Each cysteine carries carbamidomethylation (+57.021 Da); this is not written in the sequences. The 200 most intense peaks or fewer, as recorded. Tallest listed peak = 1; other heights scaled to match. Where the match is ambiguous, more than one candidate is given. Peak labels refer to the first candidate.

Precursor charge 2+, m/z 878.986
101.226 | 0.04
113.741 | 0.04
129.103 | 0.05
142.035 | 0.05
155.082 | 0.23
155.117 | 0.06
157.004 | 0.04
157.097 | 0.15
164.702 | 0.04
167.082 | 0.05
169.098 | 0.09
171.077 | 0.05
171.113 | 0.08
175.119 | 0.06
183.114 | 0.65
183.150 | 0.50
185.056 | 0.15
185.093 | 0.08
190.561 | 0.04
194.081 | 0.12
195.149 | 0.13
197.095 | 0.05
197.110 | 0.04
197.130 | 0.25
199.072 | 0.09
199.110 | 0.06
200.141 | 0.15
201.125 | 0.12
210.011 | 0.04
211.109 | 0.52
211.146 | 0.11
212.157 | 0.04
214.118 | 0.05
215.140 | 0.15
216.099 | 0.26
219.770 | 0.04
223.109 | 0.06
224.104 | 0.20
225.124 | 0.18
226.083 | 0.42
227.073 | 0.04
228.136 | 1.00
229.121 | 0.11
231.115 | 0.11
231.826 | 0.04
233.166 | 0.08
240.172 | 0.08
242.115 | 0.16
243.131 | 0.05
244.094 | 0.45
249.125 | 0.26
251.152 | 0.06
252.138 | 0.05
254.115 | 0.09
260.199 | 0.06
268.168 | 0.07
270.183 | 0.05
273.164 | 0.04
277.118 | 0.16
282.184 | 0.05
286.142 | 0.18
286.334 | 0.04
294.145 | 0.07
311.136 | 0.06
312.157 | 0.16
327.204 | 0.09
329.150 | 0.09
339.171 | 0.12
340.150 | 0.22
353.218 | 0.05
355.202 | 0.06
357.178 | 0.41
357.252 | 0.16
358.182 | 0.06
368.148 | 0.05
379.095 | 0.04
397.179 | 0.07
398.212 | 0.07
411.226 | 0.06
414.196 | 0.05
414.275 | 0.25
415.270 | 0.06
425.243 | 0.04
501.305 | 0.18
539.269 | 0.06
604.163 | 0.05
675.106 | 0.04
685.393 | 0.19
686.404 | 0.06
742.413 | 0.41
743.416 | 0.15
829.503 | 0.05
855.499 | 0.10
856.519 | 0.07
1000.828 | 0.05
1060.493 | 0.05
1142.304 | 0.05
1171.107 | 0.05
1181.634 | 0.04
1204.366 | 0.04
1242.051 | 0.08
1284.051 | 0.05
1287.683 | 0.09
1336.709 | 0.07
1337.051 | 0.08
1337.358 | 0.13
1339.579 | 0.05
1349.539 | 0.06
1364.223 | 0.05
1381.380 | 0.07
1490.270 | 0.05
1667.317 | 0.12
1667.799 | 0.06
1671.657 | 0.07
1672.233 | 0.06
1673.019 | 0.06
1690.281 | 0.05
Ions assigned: 260.20 -> y2, 357.25 -> y3, 414.28 -> y4, 501.31 -> y5, 685.39 -> y7, 742.41 -> y8, 855.50 -> y9, 228.14 -> b2, 357.18 -> b3, 129.10 -> y1-H2O, 211.11 -> b2-NH3, 339.17 -> b3-H2O, 340.15 -> b3-NH3, 200.14 -> a2, 224.10 -> int GPS-H2O, 242.12 -> int GPS, 268.17 -> int IGP, 270.18 -> int IGV, 286.14 -> int GVE, 329.15 -> int GPSS, 355.20 -> int IGPS, 358.18 -> b3 iso1, 743.42 -> y8 iso1
Match: LNEIGVEFIGPSSGPIK
Posterior probability: 99%
Elemental formula: C80H129N19O25
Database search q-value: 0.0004
Protein's organism: Mytilus galloprovincialis
Measured neutral mass: 1755.957 Da

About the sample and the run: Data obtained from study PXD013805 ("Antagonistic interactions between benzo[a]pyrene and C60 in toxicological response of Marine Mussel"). Material from Mytilus galloprovincialis was analysed. Digestive gland homogenised in RIPA buffer; 100 µg protein digested by FASP with trypsin, STAGE-tip cleanup; nano RSLC separation, positive ESI on Orbitrap Velos Pro, data-dependent top-10 CID, label-free. Conditions of this sample: material: digestive gland. The digest was prepared with trypsin. Spectrometer: LTQ Orbitrap Velos.